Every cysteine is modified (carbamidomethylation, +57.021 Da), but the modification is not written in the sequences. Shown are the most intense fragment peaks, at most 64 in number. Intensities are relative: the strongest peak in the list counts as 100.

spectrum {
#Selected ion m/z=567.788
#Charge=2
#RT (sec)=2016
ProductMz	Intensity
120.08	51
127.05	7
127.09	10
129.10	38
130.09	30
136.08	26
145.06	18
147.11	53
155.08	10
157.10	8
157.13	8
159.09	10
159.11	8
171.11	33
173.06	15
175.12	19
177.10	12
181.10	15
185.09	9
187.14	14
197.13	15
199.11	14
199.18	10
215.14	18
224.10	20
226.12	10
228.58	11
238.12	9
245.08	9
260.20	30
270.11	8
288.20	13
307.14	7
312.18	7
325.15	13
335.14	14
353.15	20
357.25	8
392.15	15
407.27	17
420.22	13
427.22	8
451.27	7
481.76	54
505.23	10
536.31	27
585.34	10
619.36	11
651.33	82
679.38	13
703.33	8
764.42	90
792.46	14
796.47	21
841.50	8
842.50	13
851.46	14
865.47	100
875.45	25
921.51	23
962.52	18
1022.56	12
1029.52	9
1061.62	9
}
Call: DGPTLDEFLK (firm, 99%)
Mods: none | Molecular formula: C51H79N11O18 | Calculated monoisotopic mass: 1133.5605 Da | Protein's organism: Homo sapiens | Order taken from the database: D1-G2
Assigned peaks:
147.11: y1
260.20: y2
407.27: y3
536.31: y4
651.33: y5
764.42: y6
865.47: y7
962.52: y8
481.76: y8(2+)
173.06: b2
270.11: b3
129.10: y1-H2O
130.09: y1-NH3
353.15: b4-H2O
145.06: a2
127.09: internal GP-CO
155.08: internal GP
171.11: internal PT-CO
181.10: internal PT-H2O
187.14: internal TL-CO
197.13: internal TL-H2O
199.11: internal PT
215.14: internal TL
245.08: internal DE
392.15: internal DEF
427.22: internal PTLD
505.23: internal LDEF
703.33: internal PTLDEF
120.08: immonium F

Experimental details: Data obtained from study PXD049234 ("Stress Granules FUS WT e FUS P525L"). Taxon: Homo sapiens. Sample details: material: stress granule immunoprecipitate; genotype: FUS wild type; treatment: anti-GFP pull-down (GFP-G3BP1); stress: sodium arsenite 0.5 mM. Proteolytic enzyme: trypsin. Acquired on Orbitrap Exploris 480 with HCD.